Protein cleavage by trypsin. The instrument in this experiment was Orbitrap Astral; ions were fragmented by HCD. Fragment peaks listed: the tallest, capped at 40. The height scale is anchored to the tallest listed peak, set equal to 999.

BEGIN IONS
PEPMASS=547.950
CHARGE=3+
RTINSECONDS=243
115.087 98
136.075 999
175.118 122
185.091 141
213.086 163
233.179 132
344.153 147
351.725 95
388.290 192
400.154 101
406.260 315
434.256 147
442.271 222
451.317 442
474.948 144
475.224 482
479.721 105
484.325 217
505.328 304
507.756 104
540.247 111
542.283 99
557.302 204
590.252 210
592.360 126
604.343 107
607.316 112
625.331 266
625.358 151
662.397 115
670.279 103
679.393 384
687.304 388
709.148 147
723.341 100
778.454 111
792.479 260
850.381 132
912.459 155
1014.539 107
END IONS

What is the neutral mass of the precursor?
A neutral mass of 1640.828 Da follows from (m/z − 1.00728) × 3.

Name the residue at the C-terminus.
R (arginine).

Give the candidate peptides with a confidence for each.
[+304.2071]-TVSSLYPDGEGGR [99%]

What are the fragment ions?
imm Y = 136.08, y1 = 175.12, internal PD-CO = 185.09, internal PD = 213.09, y7^2 = 344.15, b1 = 406.26, y5 = 475.22, b2 = 505.33, y6 = 590.25, b3 = 592.36, y7-NH3 = 670.28, b4 = 679.39, y7 = 687.30, b5 = 792.48

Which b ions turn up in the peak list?
b1, b2, b3, b4 and b5.